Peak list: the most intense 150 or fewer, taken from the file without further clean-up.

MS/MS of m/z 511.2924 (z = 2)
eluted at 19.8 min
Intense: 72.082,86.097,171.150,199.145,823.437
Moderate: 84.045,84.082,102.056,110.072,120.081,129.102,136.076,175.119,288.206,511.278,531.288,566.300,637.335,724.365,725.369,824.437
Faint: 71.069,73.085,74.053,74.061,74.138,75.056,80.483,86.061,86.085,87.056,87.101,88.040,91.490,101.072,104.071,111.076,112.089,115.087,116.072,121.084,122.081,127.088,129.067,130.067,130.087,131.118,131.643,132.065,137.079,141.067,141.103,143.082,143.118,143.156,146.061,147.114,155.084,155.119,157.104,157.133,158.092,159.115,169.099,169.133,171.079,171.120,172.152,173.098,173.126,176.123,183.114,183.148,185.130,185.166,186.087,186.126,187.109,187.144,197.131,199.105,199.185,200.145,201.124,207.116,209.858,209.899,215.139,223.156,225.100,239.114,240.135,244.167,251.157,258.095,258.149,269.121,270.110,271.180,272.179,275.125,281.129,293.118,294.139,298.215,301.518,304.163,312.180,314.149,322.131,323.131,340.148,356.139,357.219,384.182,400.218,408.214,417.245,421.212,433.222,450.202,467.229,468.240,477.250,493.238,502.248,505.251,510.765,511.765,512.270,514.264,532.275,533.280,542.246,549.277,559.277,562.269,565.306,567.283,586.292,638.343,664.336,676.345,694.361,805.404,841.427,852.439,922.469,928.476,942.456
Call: VVVSAVYER, 0.99
Mods: none
Molecular formula: C46H76N12O14
Theoretical neutral mass: 1020.5604 Da
Source protein: Harmonin (USH1C, Q9Y6N9)
Protein positions: 479-487
Fragment annotation:
y1 +R 175.119
y2 +E 304.163
y3 +Y 467.229
y4 +V 566.300
y5 +A 637.335
y6 +S 724.365
y7 +V 823.437
b2 +VV 199.145
b3 +V 298.215
y1-NH3 158.092
y3-NH3 450.202
y4-NH3 549.277
a2 171.150
internal-VS-CO 159.115
internal-VS-H2O 169.099
internal-VS 187.109
internal-VSA-H2O 240.135
internal-VSA 258.149
internal-YE 293.118
internal-VVSA 357.219
internal-SAVY 421.212
V immonium 72.082
E-H2O immonium 84.045
E immonium 102.056
R-NH3 immonium 112.089
Y immonium 136.076
V immonium+i 73.085
Y immonium+i 137.079
a2+i 172.152
y1+i 176.123
y5+i 638.343
y6+i 725.369
y7+i 824.437

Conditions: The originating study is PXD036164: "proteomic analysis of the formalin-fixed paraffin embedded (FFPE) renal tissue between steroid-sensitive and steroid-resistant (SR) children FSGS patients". Species: Homo sapiens. Sample conditions: material: kidney biopsy, formalin-fixed paraffin-embedded; clinical group: focal segmental glomerulosclerosis (children). Peptides were produced with trypsin as the protease. The fragmentation method was HCD, and the measurements were made on Q Exactive HF.